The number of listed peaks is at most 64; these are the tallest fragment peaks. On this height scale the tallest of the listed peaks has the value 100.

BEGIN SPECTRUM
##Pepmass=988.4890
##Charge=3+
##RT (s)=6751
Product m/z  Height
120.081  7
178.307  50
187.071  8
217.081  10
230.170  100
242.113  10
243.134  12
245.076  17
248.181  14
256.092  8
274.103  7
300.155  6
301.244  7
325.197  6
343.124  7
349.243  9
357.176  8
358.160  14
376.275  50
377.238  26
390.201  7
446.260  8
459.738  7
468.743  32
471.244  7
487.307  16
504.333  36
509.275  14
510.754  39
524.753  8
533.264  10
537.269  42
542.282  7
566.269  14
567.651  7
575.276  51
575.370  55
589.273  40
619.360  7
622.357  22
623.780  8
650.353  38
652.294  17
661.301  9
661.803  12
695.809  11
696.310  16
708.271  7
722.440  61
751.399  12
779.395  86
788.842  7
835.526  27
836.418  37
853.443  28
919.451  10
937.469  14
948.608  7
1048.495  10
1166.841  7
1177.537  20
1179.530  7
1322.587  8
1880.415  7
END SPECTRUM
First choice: [TMT6plex]-FC[Carbamidomethyl]LEGM[Oxidation]EESGSEGLDELIFAQK[TMT6plex] (very strong)
Modifications: a TMT 6/10/11-plex tag on the N-terminus, carbamidomethylation on C2, oxidation on M6 and a TMT 6/10/11-plex tag on K22 | Molecular formula: C123[13C]8H205N27[15N]2O44S2 | Precursor error: +3.6 ppm | Matched intensity: 63% | Source protein: Cytosolic non-specific dipeptidase (Cndp2, Q9D1A2) | Protein positions: 160-181 | Neutral mass: 2962.445 Da | Residues whose order the peaks leave open: M6-E16
Peak assignments: 120.081 (immonium F); 187.071 (int. EG); 217.081 (int. ES); 230.170 (whole tag); 243.134 (int. LE); 245.076 (int. DE); 256.092 (int. ESG-H2O); 274.103 (int. ESG); 300.155 (int. LEG); 349.243 (a(1)); 358.160 (int. LDE); 376.275 (y(1)); 377.238 (b(1)); 471.244 (int. LDEL); 487.307 (y(2)-NH3); 504.333 (y(2)); 509.275 (a(2)); 537.269 (b(2)); 575.370 (y(3)); 622.357 (a(3)); 650.353 (b(3)); 722.440 (y(4)); 751.399 (a(4)); 779.395 (b(4)); 835.526 (y(5)); 836.418 (b(5)); 853.443 (y(14)-NH3^2+); 919.451 (b(6)-CH4SO); 948.608 (y(6)); 1048.495 (b(7)-CH4SO); 1177.537 (b(8)-CH4SO)

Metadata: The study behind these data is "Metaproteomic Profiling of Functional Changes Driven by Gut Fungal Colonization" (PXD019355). The material is from Mus musculus. The sample: material: jejunal tissue. Proteins were proteolysed with trypsin. MS2 spectra: HCD, acquired on Orbitrap Fusion Lumos.